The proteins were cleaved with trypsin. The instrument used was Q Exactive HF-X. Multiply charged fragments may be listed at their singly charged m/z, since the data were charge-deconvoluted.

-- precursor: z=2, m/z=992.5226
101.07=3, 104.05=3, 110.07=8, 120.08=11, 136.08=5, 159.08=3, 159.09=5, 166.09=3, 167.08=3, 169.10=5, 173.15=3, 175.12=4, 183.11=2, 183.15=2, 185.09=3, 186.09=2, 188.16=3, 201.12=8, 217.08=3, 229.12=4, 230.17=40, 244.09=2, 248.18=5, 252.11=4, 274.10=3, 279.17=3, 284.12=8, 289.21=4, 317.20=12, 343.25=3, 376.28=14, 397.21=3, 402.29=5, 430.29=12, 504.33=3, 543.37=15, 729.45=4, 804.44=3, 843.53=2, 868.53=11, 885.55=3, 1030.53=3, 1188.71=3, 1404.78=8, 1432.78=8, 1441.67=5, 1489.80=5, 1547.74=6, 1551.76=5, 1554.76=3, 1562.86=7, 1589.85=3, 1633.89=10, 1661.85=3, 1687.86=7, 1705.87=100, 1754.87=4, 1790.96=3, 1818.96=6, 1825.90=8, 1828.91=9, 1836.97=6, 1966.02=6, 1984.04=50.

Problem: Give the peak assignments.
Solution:
ion	m/z
y1 +F	166.09
y2 +L	279.17
y12	1441.67
y13 +I	1554.76
b1 +[TMT6plex]-S	317.20
b2 +I	430.29
b3 +I	543.37
b4 +W	729.45
b5 +R	885.55
b10	1432.78
b11 +G	1489.80
b13 +TD	1705.87
b14 +L	1818.96
b5-NH3	868.53
b13-H2O	1687.86
a1	289.21
a2	402.29
a10	1404.78
a14	1790.96
prec	1984.04
internal GT	159.08
internal PS-H2O	167.08
internal PS	185.09
internal DL-CO	201.12
internal SE	217.08
internal DL	229.12
internal SEG	274.10
F immonium	120.08
W immonium	159.09
whole tag	230.17

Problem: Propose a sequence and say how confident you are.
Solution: [TMT6plex]-SIIWRPSFSEGTDLF, probability 99%

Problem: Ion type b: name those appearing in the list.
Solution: b1, b2, b3, b4, b5, b10, b11, b13 and b14.

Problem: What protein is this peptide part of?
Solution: Alpha-2-macroglobulin-like protein 1 (A2ML1, A8K2U0), residues 658 to 672.